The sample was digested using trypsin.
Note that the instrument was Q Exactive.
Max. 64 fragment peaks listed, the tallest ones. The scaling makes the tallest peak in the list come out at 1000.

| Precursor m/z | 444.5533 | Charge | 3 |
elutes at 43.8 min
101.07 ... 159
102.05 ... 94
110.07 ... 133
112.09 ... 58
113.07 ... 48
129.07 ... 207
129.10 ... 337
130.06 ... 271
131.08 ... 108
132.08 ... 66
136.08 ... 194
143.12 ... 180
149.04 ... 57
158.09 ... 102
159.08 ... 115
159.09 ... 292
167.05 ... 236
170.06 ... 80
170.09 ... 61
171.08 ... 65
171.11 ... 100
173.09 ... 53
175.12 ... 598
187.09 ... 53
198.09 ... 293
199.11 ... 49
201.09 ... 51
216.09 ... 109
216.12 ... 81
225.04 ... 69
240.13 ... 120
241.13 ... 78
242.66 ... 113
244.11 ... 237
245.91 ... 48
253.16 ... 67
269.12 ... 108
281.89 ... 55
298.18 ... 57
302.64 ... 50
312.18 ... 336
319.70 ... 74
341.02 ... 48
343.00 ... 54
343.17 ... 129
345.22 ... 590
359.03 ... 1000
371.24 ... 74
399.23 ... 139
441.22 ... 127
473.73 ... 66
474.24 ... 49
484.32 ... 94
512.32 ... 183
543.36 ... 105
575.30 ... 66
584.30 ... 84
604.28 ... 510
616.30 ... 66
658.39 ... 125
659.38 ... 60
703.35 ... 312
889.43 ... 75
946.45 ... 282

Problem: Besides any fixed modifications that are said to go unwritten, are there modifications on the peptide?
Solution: No modifications to list.

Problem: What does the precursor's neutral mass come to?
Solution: Taking the proton mass 1.00728 off the m/z and then multiplying by 3 gives 1330.638 Da.

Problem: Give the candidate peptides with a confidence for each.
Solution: AGSAVGWVYEHR (high)

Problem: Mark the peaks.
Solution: 101.07 is a2 | 102.05 is imm(E) | 110.07 is imm(H) | 112.09 is imm(R-NH3) | 129.07 is b2 | 131.08 is int(SA-CO) | 136.08 is imm(Y) | 143.12 is int(AV-CO) | 158.09 is y1-NH3 | 159.08 is int(SA) | 159.09 is imm(W) | 171.11 is int(AV) | 175.12 is y1 | 198.09 is b3-H2O | 216.09 is b3 | 244.11 is int(GW) | 269.12 is b4-H2O | 302.64 is y4^2 | 312.18 is y2 | 343.17 is y5-H2O^2 | 441.22 is y3 | 473.73 is y7^2 | 604.28 is y4 | 703.35 is y5 | 889.43 is y6 | 946.45 is y7
Probable co-eluting peptide: IRELM[+15.9949]AEEKDVVGLR (4+), giving 345.22 is y3 | 399.23 is b3 | 512.32 is b4 | 543.36 is y5 | 658.39 is y6